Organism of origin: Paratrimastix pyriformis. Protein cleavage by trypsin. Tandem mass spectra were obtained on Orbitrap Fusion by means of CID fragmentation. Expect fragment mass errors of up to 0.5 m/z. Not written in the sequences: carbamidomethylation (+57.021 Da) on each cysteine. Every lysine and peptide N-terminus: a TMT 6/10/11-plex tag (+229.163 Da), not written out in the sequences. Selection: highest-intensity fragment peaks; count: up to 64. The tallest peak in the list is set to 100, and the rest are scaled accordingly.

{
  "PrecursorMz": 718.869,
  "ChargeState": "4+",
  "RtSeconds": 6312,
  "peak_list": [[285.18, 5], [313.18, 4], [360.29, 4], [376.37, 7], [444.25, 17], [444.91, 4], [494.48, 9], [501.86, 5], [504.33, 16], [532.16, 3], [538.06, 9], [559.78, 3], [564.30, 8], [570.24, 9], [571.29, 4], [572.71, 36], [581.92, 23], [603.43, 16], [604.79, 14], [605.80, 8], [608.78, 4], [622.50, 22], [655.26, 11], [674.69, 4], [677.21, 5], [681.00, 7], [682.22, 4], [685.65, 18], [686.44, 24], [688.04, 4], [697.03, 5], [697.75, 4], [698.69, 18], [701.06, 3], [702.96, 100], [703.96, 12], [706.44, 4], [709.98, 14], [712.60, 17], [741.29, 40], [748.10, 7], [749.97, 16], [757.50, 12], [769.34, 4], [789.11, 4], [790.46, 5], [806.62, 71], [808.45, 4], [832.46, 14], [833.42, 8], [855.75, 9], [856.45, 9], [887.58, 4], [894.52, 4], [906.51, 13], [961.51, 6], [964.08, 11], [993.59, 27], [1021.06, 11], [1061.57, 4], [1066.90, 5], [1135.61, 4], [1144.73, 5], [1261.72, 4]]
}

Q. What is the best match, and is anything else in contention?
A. DNIM[Oxidation]INDTVLQCAHDFHVQK, 0.99

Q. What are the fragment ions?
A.
m/z 376.37: y1
m/z 444.25: y5^2
m/z 501.86: y6^2
m/z 504.33: y2
m/z 538.06: y11^3
m/z 570.24: y7^2
m/z 581.92: b8^2
m/z 603.43: y3
m/z 604.79: y13^3
m/z 688.04: b10^2
m/z 741.29: y10-H2O^2 or y10-NH3^2
m/z 749.97: y10^2
m/z 757.50: b17^3
m/z 806.62: y11^2
m/z 832.46: b5
m/z 833.42: b5 iso1
m/z 856.45: y12^2
m/z 887.58: y5
m/z 906.51: y13^2
m/z 964.08: y14^2
m/z 993.59: b15^2
m/z 1021.06: y15^2
m/z 1061.57: b7
m/z 1135.61: b17^2
m/z 1261.72: b9

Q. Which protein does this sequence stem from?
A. GDP-L-fucose synthase (PAPYR_10347, A0ABQ8U7X3), residues 93 to 112.

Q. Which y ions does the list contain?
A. y1, y2, y3, y5, y6, y7, y10, y11, y12, y13, y14 and y15.

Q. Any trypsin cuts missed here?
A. Missed cleavages: none.